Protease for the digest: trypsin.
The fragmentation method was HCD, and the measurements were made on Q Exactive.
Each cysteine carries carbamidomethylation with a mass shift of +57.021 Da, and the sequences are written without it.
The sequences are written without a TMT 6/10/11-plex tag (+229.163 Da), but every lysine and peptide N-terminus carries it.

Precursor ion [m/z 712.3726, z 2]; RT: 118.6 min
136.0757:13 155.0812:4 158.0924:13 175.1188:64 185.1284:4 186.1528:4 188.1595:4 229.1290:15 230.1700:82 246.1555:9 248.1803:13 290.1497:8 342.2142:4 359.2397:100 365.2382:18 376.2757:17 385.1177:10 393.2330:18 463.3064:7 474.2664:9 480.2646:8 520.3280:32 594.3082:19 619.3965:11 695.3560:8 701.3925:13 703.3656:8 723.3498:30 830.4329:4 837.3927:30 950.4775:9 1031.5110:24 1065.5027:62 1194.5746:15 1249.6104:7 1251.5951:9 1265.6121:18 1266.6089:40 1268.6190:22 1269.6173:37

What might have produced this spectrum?
YSNENLDLAR
Chance of being right: 99%

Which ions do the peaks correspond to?
175.1188 y1, 246.1555 y2, 359.2397 y3, 474.2664 y4, 701.3925 y6, 830.4329 y7, 1031.5110 y9, 393.2330 b1, 480.2646 b2, 594.3082 b3, 723.3498 b4, 837.3927 b5, 950.4775 b6, 1065.5027 b7, 158.0924 y1-NH3, 229.1290 y2-NH3, 342.2142 y3-NH3, 365.2382 a1, 695.3560 a4, 703.3656 p-H2O^2, 185.1284 LA internal, 136.0757 Y immonium, 230.1700 cleaved tag

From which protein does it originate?
Lon protease homolog, mitochondrial (LONP1, P36776), residues 473 to 482.

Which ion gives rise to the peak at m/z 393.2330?
Peak m/z 393.2330 -> b1: the first residue (Y), charge 1+.

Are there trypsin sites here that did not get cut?
There are none.

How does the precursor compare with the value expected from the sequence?
The m/z calculates to 712.3726, so the error is 0.0 ppm.